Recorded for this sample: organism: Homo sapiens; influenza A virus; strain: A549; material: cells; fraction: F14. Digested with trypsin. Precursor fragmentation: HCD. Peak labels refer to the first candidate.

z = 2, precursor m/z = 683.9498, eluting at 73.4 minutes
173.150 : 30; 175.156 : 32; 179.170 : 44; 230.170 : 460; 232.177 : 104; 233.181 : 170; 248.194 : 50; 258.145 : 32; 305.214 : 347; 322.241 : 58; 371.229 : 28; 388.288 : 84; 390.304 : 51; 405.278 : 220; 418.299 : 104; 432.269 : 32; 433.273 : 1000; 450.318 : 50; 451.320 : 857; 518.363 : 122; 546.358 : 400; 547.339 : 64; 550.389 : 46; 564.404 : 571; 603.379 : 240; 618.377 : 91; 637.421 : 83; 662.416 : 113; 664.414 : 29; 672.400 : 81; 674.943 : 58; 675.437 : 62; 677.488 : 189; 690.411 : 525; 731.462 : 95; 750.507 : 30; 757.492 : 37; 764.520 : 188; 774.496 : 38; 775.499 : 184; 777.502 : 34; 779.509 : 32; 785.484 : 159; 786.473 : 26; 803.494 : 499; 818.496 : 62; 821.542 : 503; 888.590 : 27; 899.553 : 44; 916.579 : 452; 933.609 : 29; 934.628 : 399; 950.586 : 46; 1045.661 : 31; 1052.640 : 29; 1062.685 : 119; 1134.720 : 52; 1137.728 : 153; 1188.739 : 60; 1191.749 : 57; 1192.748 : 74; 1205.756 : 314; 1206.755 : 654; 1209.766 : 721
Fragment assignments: y1 +K[+304.2071] = 451.32, y2 +L = 564.40, y3 +I = 677.49, y4 +S = 764.52, y5 +G = 821.54, y6 +L = 934.63, b1 +[+304.2071]-Q = 433.27, b2 +L = 546.36, b3 +G = 603.38, b4 +S = 690.41, b5 +I = 803.49, b6 +L = 916.58, b4-H2O = 672.40, b5-H2O = 785.48, b5-NH3 = 786.47, b6-NH3 = 899.55, a1 = 405.28, a2 = 518.36, a4 = 662.42, a5 = 775.50, a6 = 888.59, precursor-H2O++ = 674.94, precursor-NH3++ = 675.44, LGS internal = 258.15, LGSI internal = 371.23, intact tag = 305.21
Likeliest peptide: [+304.2071]-QLGSILK[+304.2071] (confident)
Molecular formula: C50[13C]14H113N11[15N]4O16
Mass error: +0.7 ppm
Bond coverage: 6 of 6
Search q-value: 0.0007
Order not shown by the fragments: none
Likely co-fragmented peptide: [+304.2071]-LEALSVK[+304.2071] [z=2] - b2 = 547.34, y2 = 550.39, b3 = 618.38, y3 = 637.42, b4 = 731.46, y4 = 750.51, b5 = 818.50, y6 = 950.59